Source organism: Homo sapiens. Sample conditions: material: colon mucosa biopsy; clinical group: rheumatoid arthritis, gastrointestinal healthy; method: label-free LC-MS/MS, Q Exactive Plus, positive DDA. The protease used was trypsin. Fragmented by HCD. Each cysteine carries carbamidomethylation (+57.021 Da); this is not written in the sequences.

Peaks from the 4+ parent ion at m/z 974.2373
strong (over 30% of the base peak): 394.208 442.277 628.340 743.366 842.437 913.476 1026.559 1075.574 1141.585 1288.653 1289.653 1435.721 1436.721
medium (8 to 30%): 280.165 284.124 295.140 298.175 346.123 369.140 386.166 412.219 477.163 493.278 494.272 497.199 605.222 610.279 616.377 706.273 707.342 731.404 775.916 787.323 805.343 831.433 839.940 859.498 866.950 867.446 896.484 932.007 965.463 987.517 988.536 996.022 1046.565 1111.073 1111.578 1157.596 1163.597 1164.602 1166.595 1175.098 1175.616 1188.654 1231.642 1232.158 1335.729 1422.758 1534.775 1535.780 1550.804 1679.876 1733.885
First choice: SEEMQTVQQEQLLQETQALQQSFLSEKDSLLQR at M+1
Match confidence: high, 90%
Chemical formula: C164H270N46O61S
Calculated monoisotopic mass: 3891.9160 Da
Explained intensity: 33%
Neutral mass: 3892.920 Da (M+1 peak)
Fragment assignments: 616.377: y5+ | 731.404: y6+ | 859.498: y7+ | 988.536: y8+ | 1075.574: y9+ | 1188.654: y10+ | 1335.729: y11+ | 1422.758: y12+ | 1550.804: y13+ | 775.916: y13++ | 839.940: y14++ | 896.484: y15++ | 932.007: y16++ | 996.022: y17++ | 1046.565: y18++ | 1111.073: y19++ | 1175.098: y20++ | 1231.642: y21++ | 987.517: y25+++ | 346.123: b3+ | 477.163: b4+ | 605.222: b5+ | 706.273: b6+ | 805.343: b7+ | 831.433: y14-NH3++ | 1166.595: y20-NH3++ | 1535.780: y26-H2O++ | 787.323: b7-H2O+ | 386.166: internal QQE | 1111.578: y19++ 13C